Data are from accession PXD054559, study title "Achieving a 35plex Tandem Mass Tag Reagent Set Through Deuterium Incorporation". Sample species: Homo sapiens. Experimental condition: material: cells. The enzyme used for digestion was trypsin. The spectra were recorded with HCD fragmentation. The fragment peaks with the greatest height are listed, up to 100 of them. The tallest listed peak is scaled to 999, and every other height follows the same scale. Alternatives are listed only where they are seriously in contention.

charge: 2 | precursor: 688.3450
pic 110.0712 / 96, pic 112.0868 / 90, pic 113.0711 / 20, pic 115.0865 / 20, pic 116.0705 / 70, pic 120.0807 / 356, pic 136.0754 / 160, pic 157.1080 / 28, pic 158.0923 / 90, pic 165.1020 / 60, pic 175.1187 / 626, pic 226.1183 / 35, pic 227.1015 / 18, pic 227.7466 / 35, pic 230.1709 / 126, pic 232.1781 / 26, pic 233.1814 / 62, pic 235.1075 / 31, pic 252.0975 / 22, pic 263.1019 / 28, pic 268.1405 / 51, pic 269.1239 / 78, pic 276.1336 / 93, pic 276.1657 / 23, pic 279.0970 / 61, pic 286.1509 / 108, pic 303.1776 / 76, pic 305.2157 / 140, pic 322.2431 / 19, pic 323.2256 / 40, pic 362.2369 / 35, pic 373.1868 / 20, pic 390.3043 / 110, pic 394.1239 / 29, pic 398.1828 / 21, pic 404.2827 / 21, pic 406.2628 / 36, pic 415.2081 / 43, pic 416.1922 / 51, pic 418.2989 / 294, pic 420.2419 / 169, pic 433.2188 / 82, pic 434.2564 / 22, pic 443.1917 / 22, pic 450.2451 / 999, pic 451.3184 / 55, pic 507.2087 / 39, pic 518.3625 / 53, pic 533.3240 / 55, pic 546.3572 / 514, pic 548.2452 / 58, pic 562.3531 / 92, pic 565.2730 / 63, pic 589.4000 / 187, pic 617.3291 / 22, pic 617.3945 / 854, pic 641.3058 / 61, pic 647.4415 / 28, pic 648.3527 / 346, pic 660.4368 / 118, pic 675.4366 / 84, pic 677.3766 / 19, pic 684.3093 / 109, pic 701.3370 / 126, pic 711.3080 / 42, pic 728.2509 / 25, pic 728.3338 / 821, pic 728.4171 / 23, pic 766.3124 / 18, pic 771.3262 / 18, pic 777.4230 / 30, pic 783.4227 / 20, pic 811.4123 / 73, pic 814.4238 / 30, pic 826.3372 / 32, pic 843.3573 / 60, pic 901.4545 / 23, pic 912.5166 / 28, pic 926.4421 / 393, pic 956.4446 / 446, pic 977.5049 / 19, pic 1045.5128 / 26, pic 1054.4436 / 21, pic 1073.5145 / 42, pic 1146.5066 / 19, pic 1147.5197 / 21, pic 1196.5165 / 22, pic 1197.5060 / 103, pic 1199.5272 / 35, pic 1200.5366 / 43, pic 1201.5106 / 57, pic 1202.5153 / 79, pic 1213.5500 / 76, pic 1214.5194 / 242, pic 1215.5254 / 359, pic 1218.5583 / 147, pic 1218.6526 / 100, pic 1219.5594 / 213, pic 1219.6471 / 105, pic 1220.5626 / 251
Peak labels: R-NH3 immonium at 112.0868, F immonium at 120.0807, Y immonium at 136.0754, y1-H2O+ at 157.1080, y1-NH3+ at 158.0923, y1+ at 175.1187, DF-CO internal at 235.1075, DF internal at 263.1019, FQ internal at 276.1336, DY internal at 279.0970, y2-NH3+ at 286.1509, y2+ at 303.1776, whole tag at 305.2157, DYD internal at 394.1239, b1+ at 420.2419, y3-NH3+ at 433.2188, y3+ at 450.2451, LDYD internal at 507.2087, b2+ at 533.3240, y4-NH3+ at 548.2452, y4+ at 565.2730, b3+ at 648.3527, y5-NH3+ at 711.3080, y5+ at 728.3338, a4+ at 783.4227, b4+ at 811.4123, y6-NH3+ at 826.3372, y6+ at 843.3573, b5+ at 926.4421, y7+ at 956.4446, a6+ at 1045.5128, b6+ at 1073.5145
Peptide matches: {"[+304.2071]-DLDYDFQR": "99%"}
Intensity explained: 49% | Backbone bonds with an ion: 7 of 7 | Protein: Heterogeneous nuclear ribonucleoproteins C1/C2 (HNRNPC, P07910) | Measured neutral mass: 1374.675 Da | Cleavage: one end was not made by the enzyme | Stretches of unproven order: none